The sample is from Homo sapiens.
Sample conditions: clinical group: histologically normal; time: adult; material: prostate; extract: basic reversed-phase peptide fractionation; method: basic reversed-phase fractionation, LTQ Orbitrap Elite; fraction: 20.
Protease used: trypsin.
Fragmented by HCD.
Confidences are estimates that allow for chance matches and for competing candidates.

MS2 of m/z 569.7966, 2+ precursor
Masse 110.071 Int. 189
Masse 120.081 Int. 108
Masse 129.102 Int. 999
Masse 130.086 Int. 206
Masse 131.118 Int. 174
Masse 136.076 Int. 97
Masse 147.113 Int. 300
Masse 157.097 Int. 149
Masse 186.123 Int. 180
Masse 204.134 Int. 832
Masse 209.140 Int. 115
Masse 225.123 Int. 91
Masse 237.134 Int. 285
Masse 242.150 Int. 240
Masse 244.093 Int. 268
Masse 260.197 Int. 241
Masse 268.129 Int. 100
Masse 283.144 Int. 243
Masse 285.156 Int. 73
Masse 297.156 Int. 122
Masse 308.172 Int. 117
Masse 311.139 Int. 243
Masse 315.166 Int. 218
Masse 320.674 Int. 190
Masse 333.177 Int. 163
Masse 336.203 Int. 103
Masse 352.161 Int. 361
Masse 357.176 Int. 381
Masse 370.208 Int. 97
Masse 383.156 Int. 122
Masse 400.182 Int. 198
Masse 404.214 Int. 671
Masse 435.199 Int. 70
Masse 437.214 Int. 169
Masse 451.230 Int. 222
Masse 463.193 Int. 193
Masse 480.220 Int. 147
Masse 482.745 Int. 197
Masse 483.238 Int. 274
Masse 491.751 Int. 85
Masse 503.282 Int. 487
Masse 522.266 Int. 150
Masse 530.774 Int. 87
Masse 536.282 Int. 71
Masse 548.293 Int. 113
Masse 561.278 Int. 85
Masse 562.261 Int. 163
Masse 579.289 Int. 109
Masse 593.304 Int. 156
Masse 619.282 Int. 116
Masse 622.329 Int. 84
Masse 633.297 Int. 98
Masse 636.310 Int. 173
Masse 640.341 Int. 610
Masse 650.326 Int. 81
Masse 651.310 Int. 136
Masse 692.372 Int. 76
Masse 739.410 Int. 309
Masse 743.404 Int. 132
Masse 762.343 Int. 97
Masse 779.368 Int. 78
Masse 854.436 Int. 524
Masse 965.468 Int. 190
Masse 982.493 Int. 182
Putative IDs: {"[Carbamyl]-LQDVHVAEGK": "high, 99%"}
PTMs: carbamylation on the N-terminus
Molecular formula: C48H79N15O17
Calculated mass: 1137.5778 Da
Intensity explained: 75%
Protein match: Myosin light chain kinase, smooth muscle (MYLK, Q15746)
Position in protein: 1104-1113
Species: Homo sapiens
Neutral mass: 1137.579 Da
Residues whose order the peaks leave open: none
Ion assignments:
m/z 110.071: imm H
m/z 129.102: a1+
m/z 130.086: y1-NH3+
m/z 147.113: y1+
m/z 157.097: b1+
m/z 186.123: y2-H2O+
m/z 204.134: y2+
m/z 209.140: internal-VH-CO
m/z 237.134: internal-VH
m/z 244.093: internal-QD
m/z 268.129: b2-NH3+
m/z 285.156: b2+
m/z 308.172: internal-HVA
m/z 315.166: y3-H2O+
m/z 320.674: y6++
m/z 333.177: y3+
m/z 336.203: internal-VHV
m/z 352.161: internal-DVH
m/z 357.176: internal-VAEG
m/z 370.208: y7++
m/z 383.156: b3-NH3+
m/z 400.182: b3+
m/z 404.214: y4+
m/z 437.214: internal-HVAE
m/z 451.230: internal-DVHV
m/z 480.220: internal-QDVH
m/z 482.745: y9-H2O++
m/z 483.238: y9-NH3++
m/z 491.751: y9++
m/z 503.282: y5+
m/z 561.278: p-NH3++
m/z 619.282: b5-NH3+
m/z 622.329: y6-H2O+
m/z 636.310: b5+
m/z 640.341: y6+
m/z 739.410: y7+
m/z 854.436: y8+
m/z 965.468: y9-NH3+
m/z 982.493: y9+